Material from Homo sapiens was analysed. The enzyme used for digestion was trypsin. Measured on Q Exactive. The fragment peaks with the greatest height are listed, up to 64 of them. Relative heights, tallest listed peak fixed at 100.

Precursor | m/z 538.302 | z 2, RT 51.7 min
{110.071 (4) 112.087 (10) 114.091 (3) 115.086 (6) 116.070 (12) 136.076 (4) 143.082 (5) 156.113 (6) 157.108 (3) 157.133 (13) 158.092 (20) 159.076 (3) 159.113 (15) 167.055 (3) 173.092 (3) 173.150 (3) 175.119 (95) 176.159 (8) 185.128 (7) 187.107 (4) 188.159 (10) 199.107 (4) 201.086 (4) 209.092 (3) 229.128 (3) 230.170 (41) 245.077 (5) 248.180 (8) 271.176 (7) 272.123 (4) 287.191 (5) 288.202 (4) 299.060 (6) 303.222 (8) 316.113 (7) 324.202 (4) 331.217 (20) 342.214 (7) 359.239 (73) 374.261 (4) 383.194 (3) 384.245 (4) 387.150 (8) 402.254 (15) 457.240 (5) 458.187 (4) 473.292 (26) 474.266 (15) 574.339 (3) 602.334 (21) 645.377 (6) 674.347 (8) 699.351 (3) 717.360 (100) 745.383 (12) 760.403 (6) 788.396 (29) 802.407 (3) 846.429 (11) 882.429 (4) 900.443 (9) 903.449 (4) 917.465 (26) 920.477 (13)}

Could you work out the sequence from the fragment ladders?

The precursor at m/z 538.302 with charge 2+ has a neutral mass of 1074.589 Da.

y series read C-terminus first; origin at water plus a proton (19.018):
y1 175.119: +156.101 = R
y2 288.202: +113.083 = L/I
y3 359.239: +71.037 = A
y4 474.266: +115.027 = D
y6 674.347: +200.081 = tentatively A + E, order unknown
y7 745.383: +71.036 = A
Last y -> MH+ (whole peptide): 330.21 = T with the terminal +229.16

b series | from N-terminus | start H+ (1.007):
b1 331.217: +330.210 = T with the terminal +229.16
b2 402.254: +71.037 = A
b3 473.292: +71.038 = A
b4 602.334: +129.042 = E
b5 717.360: +115.026 = D
b6 788.396: +71.036 = A
From the last b ion up to MH+ less water: 269.19 = tentatively L/I + R, order unknown

Peptide match [TMT6plex]-TAAEDAIR; calc. mass 1074.587 Da. Note that the steps do not separate L from I.

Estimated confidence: confident, 99%
What each peak is: 175.12 = y1, 288.20 = y2, 359.24 = y3, 474.27 = y4, 674.35 = y6, 745.38 = y7, 331.22 = b1, 402.25 = b2, 473.29 = b3, 602.33 = b4, 717.36 = b5, 788.40 = b6, 157.11 = y1-H2O, 158.09 = y1-NH3, 271.18 = y2-NH3, 342.21 = y3-NH3, 457.24 = y4-NH3, 384.25 = b2-H2O, 699.35 = b5-H2O, 303.22 = a1, 374.26 = a2, 574.34 = a4, 760.40 = a6, 115.09 = internal-AA-CO, 143.08 = internal-AA, 157.13 = internal-AI-CO, 173.09 = internal-AE-CO, 185.13 = internal-AI, 201.09 = internal-AE, 245.08 = internal-ED, 272.12 = internal-AAE, 316.11 = internal-AED, 387.15 = internal-AAED, 112.09 = imm(R-NH3), 230.17 = cleaved tag